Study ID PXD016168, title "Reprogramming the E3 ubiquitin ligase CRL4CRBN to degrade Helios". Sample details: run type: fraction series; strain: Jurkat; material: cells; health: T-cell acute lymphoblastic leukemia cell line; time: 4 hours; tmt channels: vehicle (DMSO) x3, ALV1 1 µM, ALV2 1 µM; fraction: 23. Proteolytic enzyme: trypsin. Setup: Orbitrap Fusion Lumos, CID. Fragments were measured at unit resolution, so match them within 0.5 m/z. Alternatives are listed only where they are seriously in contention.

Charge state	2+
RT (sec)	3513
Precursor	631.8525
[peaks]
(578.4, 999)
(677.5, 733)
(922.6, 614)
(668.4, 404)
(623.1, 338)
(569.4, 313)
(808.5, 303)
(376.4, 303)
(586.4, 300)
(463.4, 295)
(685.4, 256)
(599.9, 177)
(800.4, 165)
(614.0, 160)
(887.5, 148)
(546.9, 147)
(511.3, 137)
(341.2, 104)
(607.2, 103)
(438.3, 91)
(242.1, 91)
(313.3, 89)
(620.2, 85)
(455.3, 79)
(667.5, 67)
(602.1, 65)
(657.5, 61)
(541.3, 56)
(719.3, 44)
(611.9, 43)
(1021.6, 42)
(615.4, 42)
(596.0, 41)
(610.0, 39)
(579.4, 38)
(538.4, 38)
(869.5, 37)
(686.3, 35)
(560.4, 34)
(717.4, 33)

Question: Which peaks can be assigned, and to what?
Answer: 242.1 b3 | 313.3 a4 | 341.2 b4 | 376.4 y1 | 438.3 b5-NH3 | 455.3 b5 | 463.4 y2 | 511.3 y7++ | 546.9 y8++ | 560.4 y3-H2O | 569.4 b6-NH3 | 578.4 y3 | 579.4 y3 isotope | 586.4 b6 | 623.1 prec-H2O++ | 657.5 a7 | 667.5 b7-H2O | 668.4 b7-NH3 | 677.5 y4 | 685.4 b7 | 686.3 b7 isotope | 800.4 b8 | 808.5 y5 | 869.5 b9-H2O | 887.5 b9 | 922.6 y6 | 1021.6 y7

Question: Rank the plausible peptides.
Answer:
#1 GLAVNMVDSK[+229.1629] 0.99

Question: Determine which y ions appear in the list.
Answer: y1, y2, y3, y4, y5, y6, y7 and y8.

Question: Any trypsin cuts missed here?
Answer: There are none.

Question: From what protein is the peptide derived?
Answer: ATP-dependent RNA helicase DDX19A (DDX19A, Q9NUU7), residues 436 to 445; number of other genes with the same peptide: 1.